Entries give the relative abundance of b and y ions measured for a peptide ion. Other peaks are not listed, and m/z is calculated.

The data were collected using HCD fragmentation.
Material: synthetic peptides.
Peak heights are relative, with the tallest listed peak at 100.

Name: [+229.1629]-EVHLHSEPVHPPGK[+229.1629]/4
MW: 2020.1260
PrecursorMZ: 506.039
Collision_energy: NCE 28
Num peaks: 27
265.679 15 y3²⁺
298.174 5 b3²⁺
314.205 100 y4²⁺
354.716 3 b4²⁺
376.276 7 y1
382.734 3 y5²⁺
423.245 5 b5²⁺
433.297 8 y2
438.577 12 y10³⁺
458.281 3 b2
465.584 10 b10³⁺
466.761 1 b6²⁺
476.272 5 y11³⁺
480.795 5 y7²⁺
530.350 27 y3
531.282 11 b7²⁺
545.316 3 y8²⁺
579.809 5 b8²⁺
588.832 12 y9²⁺
595.340 11 b3
627.403 18 y4
629.343 27 b9²⁺
657.362 10 y10²⁺
697.873 34 b10²⁺
708.424 10 b4
1061.558 3 b7
1257.679 3 b9

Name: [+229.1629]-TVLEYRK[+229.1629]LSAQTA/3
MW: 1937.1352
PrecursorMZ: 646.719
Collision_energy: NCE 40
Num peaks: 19
191.103 39 y2
319.161 5 y3
331.218 67 b1
430.286 82 b2
496.292 10 b6²⁺
543.370 72 b3
552.340 4 y8²⁺
633.872 92 y9²⁺
672.413 100 b4
674.921 2 b7²⁺
731.463 7 b8²⁺
754.935 10 y11²⁺
774.979 9 b9²⁺
804.470 13 y12²⁺
810.498 9 b10²⁺
835.476 9 b5
874.527 7 b11²⁺
947.572 5 y7
991.577 7 b6

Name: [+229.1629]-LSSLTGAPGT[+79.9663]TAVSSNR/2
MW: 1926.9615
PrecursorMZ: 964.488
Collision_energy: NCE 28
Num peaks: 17
175.119 12 y1
289.162 4 y2
343.254 36 b1
376.194 6 y3
430.286 19 b2
463.226 30 y4
517.318 17 b3
562.294 8 y5
630.402 26 b4
633.331 14 y6
731.450 25 b5
734.379 44 y7
788.472 22 b6
859.509 100 b7
1069.467 19 y10
1298.574 6 y13
1465.750 6 b13

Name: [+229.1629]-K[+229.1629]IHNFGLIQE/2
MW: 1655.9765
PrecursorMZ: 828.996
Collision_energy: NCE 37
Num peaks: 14
148.060 2 y1
276.119 3 y2
549.845 23 b5²⁺
578.356 100 b6²⁺
587.428 20 b1
634.898 39 b7²⁺
691.440 6 b8²⁺
700.512 6 b2
755.469 3 b9²⁺
837.571 4 b3
951.614 4 b4
1098.682 1 b5
1155.704 4 b6
1268.788 2 b7

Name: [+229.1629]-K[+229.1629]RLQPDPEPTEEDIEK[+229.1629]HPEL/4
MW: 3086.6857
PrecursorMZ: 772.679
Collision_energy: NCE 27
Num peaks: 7
358.197 57 y3
547.824 29 y7²⁺
598.879 100 b6²⁺
865.153 43 b16³⁺
910.839 71 b17³⁺
946.478 43 y14²⁺
997.533 29 b13²⁺

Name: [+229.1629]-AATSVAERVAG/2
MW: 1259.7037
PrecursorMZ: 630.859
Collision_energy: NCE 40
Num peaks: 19
147.076 11 y2
246.145 5 y3
301.207 49 b1
372.244 31 b2
402.246 73 y4
473.292 22 b3
508.290 48 b8²⁺
531.289 100 y5
557.825 6 b9²⁺
560.324 60 b4
593.343 5 b10²⁺
602.326 17 y6
659.393 66 b5
701.394 8 y7
730.430 45 b6
788.426 15 y8
859.472 28 b7
889.474 15 y9
960.511 27 y10

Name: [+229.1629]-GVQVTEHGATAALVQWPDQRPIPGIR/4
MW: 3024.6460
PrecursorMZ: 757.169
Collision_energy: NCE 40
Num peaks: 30
175.119 97 y1
287.192 16 b1
288.203 5 y2
386.260 30 b2
442.277 24 y4
468.791 100 y8²⁺
490.772 32 b7²⁺
514.319 70 b3
519.282 57 b8²⁺
554.801 19 b9²⁺
574.830 14 y10²⁺
605.325 22 b10²⁺
613.387 43 b4
640.843 22 b11²⁺
652.414 41 y6
667.870 14 y11²⁺
676.362 35 b12²⁺
714.435 49 b5
728.399 14 y20³⁺
732.904 11 b13²⁺
781.434 16 y13²⁺
837.976 14 y14²⁺
843.477 84 b6
873.494 16 y15²⁺
909.013 14 y16²⁺
936.574 16 y8
959.536 19 y17²⁺
980.536 8 b7
995.055 11 y18²⁺
1023.566 35 y19²⁺

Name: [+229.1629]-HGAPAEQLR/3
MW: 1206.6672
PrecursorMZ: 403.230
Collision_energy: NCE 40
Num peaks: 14
175.119 39 y1
184.118 100 b1²⁺
212.629 40 b2²⁺
248.147 8 b3²⁺
288.203 8 y2
357.201 10 y6²⁺
367.229 22 b1
416.262 22 y3
424.251 72 b2
495.288 62 b3
545.304 34 y4
616.341 66 y5
663.378 1 b5
713.394 28 y6

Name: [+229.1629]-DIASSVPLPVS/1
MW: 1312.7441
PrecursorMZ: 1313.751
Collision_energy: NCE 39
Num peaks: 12
205.118 3 y2
302.171 28 y3
345.197 100 b1
415.255 2 y4
458.281 60 b2
512.308 1 y5
529.318 67 b3
616.350 77 b4
703.382 98 b5
802.451 22 b6
899.504 3 b7
1012.588 2 b8

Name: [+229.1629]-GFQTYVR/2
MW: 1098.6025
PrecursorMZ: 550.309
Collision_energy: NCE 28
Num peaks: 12
175.119 100 y1
274.187 4 y2
287.192 8 b1
434.260 11 b2
437.251 3 y3
538.298 5 y4
562.319 23 b3
663.366 42 b4
666.357 4 y5
813.425 4 y6
826.430 46 b5
925.498 32 b6

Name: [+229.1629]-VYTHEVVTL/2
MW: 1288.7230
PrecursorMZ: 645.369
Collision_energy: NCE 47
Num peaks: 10
132.102 3 y1
233.150 6 y2
329.239 22 b1
365.708 37 b4²⁺
430.229 21 b5²⁺
479.763 2 b6²⁺
492.302 39 b2
593.350 100 b3
730.409 9 b4
859.451 3 b5